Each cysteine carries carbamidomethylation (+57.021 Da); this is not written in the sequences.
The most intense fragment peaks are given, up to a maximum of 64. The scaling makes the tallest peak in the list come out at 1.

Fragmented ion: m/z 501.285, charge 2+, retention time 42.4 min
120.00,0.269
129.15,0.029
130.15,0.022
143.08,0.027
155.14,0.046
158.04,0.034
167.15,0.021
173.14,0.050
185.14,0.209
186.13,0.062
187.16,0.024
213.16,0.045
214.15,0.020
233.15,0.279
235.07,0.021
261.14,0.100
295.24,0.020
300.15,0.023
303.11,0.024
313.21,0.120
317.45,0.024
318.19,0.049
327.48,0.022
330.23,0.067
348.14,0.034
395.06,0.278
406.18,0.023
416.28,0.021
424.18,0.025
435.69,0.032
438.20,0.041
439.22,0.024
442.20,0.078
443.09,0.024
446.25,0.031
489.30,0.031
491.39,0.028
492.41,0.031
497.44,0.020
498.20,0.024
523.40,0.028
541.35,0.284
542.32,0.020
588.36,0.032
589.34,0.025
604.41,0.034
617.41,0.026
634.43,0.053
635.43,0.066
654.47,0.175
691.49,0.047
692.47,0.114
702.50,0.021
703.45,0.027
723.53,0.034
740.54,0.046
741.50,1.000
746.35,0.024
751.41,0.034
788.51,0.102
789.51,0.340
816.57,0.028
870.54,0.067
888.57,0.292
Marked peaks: y1 = 185.14; y2 = 313.21; y3 = 442.20; y4 = 541.35; y5 = 654.47; y6 = 741.50; y7 = 888.57; b2 = 261.14; b3 = 348.14; y1-H2O = 167.15; y2-H2O = 295.24; y4-H2O = 523.40; y6-H2O = 723.53; y7-H2O = 870.54; b3-H2O = 330.23; a2 = 233.15; a7 = 789.51; imm. F = 120.00; y3 M+1 = 443.09
First choice: IFSIVEQR[Label:13C(6)15N(4)] 0.99
Mods: a heavy SILAC label on R8; Chemical formula: C39[13C]6H74N8[15N]4O13; Intensity explained: 65%; Bond coverage: 7 of 7; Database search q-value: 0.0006; Organism: Homo sapiens; Residues the ladder does not order: none

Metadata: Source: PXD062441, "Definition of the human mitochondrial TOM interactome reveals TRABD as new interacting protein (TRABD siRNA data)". The sample derives from Homo sapiens. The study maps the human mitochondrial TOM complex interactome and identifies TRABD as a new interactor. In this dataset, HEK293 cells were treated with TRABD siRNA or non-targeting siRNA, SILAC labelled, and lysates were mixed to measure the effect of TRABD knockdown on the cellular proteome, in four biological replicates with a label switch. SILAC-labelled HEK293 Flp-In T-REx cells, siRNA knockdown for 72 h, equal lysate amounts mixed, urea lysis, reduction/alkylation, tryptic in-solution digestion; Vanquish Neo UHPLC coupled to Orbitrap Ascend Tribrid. Sample details: strain: HEK293 Flp-In T-REx; material: whole cell lysate; medium: SILAC DMEM high glucose with 10% dialyzed FBS; time: 72 h after siRNA transfection; silac mix: TRABD siRNA versus non-targeting siRNA. The proteins had been digested by trypsin. Recorded with HCD fragmentation (instrument: Orbitrap Ascend). The fragment scans are low resolution (about ±0.5 m/z).